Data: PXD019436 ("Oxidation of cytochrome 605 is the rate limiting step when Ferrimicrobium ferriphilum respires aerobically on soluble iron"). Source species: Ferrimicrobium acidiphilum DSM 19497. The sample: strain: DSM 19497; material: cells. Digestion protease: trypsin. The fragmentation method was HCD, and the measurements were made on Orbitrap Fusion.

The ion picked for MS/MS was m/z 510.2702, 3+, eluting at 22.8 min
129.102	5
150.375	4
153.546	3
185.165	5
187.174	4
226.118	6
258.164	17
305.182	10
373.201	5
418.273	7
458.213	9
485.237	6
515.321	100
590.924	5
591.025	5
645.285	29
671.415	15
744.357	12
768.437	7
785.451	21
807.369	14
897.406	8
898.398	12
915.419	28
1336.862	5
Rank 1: DKGQTDVNGVPLGTK
Match confidence: 99%
Close rivals: none close
PTMs: none; Elemental formula: C64H109N19O24; Calculated monoisotopic mass: 1527.7893 Da; Precursor error: -0.3 ppm; Bonds covered: 7 of 14; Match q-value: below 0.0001
Matched peaks: {"515.321": "y5+", "645.285": "b6+", "915.419": "b9+", "785.451": "y8+", "258.164": "y5++", "671.415": "y7+", "744.357": "b7+", "898.398": "b9-NH3+", "305.182": "y3+", "458.213": "b9++", "897.406": "b9-H2O+", "418.273": "y4+", "226.118": "b2-H2O+", "129.102": "y1-H2O+"}